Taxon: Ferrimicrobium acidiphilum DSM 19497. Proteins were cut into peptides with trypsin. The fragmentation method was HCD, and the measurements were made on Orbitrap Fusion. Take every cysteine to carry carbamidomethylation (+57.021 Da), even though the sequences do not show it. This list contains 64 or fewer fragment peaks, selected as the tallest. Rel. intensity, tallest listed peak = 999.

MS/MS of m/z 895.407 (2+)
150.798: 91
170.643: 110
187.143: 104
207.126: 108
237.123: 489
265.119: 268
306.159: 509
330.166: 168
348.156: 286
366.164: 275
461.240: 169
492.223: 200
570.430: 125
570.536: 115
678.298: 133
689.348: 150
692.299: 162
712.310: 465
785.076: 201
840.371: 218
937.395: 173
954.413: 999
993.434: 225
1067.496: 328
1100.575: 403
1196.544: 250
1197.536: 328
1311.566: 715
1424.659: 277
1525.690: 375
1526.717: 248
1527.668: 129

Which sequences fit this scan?
TYTLDEINQGYADMR (99%)

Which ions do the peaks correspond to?
306.16 = y2 | 492.22 = y4 | 712.31 = y6 | 840.37 = y7 | 954.41 = y8 | 1067.50 = y9 | 1196.54 = y10 | 1311.57 = y11 | 1424.66 = y12 | 1525.69 = y13 | 265.12 = b2 | 366.16 = b3 | 937.40 = y8-NH3 | 348.16 = b3-H2O | 461.24 = b4-H2O | 237.12 = a2 | 330.17 = internal TLD

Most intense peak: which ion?
m/z 954.413 represents y8, namely the last 8 residues (NQGYADMR), charge 1+.

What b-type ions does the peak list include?
b2 and b3.

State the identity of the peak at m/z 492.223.
At m/z 492.223: y4, corresponding to the last 4 residues (ADMR), charge 1+.

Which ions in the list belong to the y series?
y2, y4, y6, y7, y8, y9, y10, y11, y12 and y13.